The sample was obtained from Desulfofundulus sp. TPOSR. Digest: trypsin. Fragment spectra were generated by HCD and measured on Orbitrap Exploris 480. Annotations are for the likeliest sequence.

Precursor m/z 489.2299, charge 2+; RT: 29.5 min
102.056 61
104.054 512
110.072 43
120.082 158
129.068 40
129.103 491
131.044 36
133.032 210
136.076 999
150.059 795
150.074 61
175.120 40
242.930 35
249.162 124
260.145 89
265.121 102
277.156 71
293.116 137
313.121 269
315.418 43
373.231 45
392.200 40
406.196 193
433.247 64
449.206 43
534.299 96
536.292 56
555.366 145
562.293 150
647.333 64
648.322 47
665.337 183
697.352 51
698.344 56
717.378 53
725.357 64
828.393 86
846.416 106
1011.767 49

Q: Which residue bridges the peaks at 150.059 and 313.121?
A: A difference of 163.062 is observed; it matches tyrosine (Y), residue mass 163.063.

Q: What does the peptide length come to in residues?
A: The peptide is 7 residues long.

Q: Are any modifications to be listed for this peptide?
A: None to report.

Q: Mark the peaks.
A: 136.076: immonium Y, 150.059: y1, 104.054: immonium M, 313.121: y2, 406.196: b6-NH3++, 665.337: b5, 293.116: int YE, 249.162: int LY-CO, 846.416: y6, 265.121: int YE-CO, 534.299: int KLYE, 260.145: b2, 828.393: b6, 277.156: int LY, 647.333: b5-H2O, 102.056: immonium E, 536.292: b4, 648.322: b5-NH3, 373.231: b3

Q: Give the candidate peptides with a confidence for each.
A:
- MKLYEYM | confident

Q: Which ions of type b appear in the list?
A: b2, b3, b4, b5 and b6.

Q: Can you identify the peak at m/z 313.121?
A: It is y2 at m/z 313.121: the last 2 residues (YM), charge 1+.

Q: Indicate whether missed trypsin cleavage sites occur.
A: Yes, 1: after K2.